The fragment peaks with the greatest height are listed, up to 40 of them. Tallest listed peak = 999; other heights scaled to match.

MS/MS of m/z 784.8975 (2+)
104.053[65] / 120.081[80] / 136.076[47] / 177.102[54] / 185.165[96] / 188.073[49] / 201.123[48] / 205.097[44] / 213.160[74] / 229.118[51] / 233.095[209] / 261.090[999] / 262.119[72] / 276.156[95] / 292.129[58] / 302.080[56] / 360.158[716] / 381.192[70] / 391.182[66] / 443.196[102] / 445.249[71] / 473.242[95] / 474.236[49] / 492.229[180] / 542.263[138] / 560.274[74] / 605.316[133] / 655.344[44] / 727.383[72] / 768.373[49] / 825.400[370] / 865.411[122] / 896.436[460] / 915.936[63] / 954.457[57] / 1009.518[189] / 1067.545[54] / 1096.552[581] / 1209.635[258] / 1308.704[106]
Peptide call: MEVISIAGYITDEK
P(correct): 0.99
Modified residues: none
Calculated monoisotopic mass: 1567.7804 Da
Explained intensity: 85%
Backbone bonds with an ion: 11 of 13
Observed mass: 1567.780 Da
Peak assignments: 104.053: Imm-M, 136.076: Imm-Y, 185.165: internal-VI-CO, 201.123: internal-IS, 213.160: internal-VI, 229.118: internal-EV, 233.095: a2, 261.090: b2, 276.156: y2, 292.129: internal-AGY, 360.158: b3, 391.182: y3, 445.249: a4, 473.242: b4, 492.229: y4, 542.263: b5-H2O, 560.274: b5, 605.316: y5, 655.344: b6-H2O, 768.373: y6, 825.400: y7, 896.436: y8, 1009.518: y9, 1096.552: y10, 1209.635: y11, 1308.704: y12

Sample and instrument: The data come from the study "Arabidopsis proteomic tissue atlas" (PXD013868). Taxonomy: Arabidopsis thaliana. The protease here was trypsin. Measured on Q Exactive HF (HCD).